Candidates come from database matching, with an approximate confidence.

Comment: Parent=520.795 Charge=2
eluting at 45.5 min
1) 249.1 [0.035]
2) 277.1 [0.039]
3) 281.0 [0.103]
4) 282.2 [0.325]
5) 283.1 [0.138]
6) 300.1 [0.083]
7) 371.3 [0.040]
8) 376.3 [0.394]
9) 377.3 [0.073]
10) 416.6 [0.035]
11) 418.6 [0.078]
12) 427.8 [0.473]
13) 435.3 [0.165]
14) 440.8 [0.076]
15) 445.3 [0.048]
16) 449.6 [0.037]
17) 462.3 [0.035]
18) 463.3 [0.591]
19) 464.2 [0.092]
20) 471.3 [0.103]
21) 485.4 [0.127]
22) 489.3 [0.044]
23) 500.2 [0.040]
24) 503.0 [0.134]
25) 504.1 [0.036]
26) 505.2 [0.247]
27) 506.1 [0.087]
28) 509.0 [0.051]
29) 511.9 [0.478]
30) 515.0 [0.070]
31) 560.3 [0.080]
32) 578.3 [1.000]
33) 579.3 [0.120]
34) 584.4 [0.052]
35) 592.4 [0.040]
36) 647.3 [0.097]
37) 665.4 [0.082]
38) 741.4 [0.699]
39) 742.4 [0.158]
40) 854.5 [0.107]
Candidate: VSIYDSK(+229.16)
Certainty: 99%
Chemical formula: C44[13C]4H78N9[15N]O15 | Calculated mass: 1039.5753 Da | Matched intensity: 73% | Cleavages seen: 4 of 6 | Source protein: Double-stranded RNA-specific adenosine deaminase (ADAR, P55265) | Neutral mass: 1039.575 Da | Order not shown by the fragments: Y4-S6
Annotation: 376.3 = y1, 741.4 = y4, 371.3 = y4++, 854.5 = y5, 427.8 = y5++, 471.3 = y6++, 300.1 = b3, 665.4 = b6, 282.2 = b3-H2O, 647.3 = b6-H2O, 435.3 = a4, 463.3 = y2 or b4, 578.3 = y3 or b5, 511.9 = precursor-H2O++, 377.3 = y1 M+1, 742.4 = y4 M+1

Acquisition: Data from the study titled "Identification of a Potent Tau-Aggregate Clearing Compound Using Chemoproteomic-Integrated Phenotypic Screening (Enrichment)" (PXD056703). In terms of species, the sample is from Homo sapiens. Experimental condition: strain: SH-SY5Y; material: cell lysate; extract: streptavidin enrichment of probe-labelled proteins. Digestion of the proteins employed trypsin. Acquisition details: instrument Orbitrap Fusion Lumos, fragmentation CID. MS2 resolution: low (0.5 m/z tolerance).